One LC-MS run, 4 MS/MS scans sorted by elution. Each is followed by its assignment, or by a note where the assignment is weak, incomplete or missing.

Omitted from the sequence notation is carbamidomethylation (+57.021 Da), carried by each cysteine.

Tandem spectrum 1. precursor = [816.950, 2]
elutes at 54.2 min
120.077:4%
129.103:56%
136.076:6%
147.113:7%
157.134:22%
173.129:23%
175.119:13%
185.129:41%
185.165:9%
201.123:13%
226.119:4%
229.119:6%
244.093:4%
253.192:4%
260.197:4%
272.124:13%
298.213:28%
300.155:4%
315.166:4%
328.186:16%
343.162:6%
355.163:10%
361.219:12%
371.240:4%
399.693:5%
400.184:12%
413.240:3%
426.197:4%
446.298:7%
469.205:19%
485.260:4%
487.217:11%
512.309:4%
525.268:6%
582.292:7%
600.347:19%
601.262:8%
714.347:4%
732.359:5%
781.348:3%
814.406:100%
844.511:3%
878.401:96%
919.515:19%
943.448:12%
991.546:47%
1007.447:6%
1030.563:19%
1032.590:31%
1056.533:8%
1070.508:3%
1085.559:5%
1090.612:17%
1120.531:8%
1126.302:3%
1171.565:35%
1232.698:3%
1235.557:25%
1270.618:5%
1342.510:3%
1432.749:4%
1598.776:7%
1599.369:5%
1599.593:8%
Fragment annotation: 147.113 y1+ +K, 260.197 y2+ +I, 991.546 y8+, 1090.612 y9+ +V, 201.123 b2+ +TV, 129.103 y1-H2O+, 426.197 b5-H2O+, 525.268 b6-H2O+, 173.129 a2+, 136.076 imm. Y
Suggested sequence: TVGEGVVPQEYTLIK (fair, 80%) / none of these (speculative, 20%)
Probably mixed in: AILVDLEPGTM[Oxidation]DSVR, 2+, precursor 816.42. Ions: 175.119 y1+, 185.129 b2+, 298.213 b3+, 361.219 y3+, 512.309 b5+, 781.348 y7+, 878.401 y8+, 1007.447 y9+, 1120.531 y10+, 1235.557 y11+

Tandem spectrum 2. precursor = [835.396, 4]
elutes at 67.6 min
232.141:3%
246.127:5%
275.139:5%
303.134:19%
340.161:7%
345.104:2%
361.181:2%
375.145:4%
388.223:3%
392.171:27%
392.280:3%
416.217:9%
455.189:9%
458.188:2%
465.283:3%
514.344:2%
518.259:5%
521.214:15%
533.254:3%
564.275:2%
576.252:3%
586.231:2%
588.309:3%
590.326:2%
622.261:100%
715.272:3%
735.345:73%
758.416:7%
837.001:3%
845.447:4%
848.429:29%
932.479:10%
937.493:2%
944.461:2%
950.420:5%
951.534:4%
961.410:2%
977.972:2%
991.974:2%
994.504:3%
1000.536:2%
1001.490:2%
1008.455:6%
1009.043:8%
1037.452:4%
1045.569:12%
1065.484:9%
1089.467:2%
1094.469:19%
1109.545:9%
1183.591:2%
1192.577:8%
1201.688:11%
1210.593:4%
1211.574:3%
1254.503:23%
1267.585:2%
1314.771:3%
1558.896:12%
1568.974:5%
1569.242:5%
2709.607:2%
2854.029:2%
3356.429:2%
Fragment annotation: 392.171 y3+ +GCR, 521.214 y4+ +E, 622.261 y5+ +T, 735.345 y6+ +I, 848.429 y7+ +L, 1008.455 y8+ +C, 1065.484 y9+ +G, 991.974 b18++, 375.145 y3-NH3+, 564.275 b6-NH3+, 340.161 internal-PNQ, 455.189 internal-PNQD, 586.231 internal-PNQDM, 715.272 internal-PNQDME
Suggested sequence: AGLPNQDMEFVQFHPTGIYGAGCLITEGCR (good, 90%)

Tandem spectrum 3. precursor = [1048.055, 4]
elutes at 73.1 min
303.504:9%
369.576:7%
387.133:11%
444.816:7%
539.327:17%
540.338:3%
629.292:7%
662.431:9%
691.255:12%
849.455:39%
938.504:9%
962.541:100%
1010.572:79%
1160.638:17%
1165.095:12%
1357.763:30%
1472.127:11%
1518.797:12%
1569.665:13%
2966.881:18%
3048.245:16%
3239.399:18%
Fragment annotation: 1010.572 y9+, 1357.763 y12+ +PHL, 849.455 b9+, 962.541 b10+ +I, 1160.638 b12+ +PT
Suggested sequence: VVSHGALNAIPTPVFSSALSFYDGIKCPHLPANLIQAQR (tentative, 60%) / none of these (tentative, 40%)

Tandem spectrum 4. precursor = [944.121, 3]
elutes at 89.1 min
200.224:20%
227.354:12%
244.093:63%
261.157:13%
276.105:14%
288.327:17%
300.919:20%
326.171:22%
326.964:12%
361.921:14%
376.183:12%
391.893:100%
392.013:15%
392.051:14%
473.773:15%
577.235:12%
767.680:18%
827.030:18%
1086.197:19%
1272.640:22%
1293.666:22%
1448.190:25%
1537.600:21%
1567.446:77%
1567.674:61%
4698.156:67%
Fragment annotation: 261.157 y2+ +NK, 376.183 y3+ +D, 244.093 b2+ +DQ
Suggested sequence: DQFPEVYVPTVFENYVADIEVDNK (tentative, 60%) / none of these (tentative, 40%)

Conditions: Source species: Schistosoma mansoni. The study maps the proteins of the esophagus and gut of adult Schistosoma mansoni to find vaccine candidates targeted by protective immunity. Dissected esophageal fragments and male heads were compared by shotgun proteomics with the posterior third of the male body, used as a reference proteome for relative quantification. The sample: material: esophageal fragment; time: adult, 45 days after mouse infection. The sample was digested using trypsin.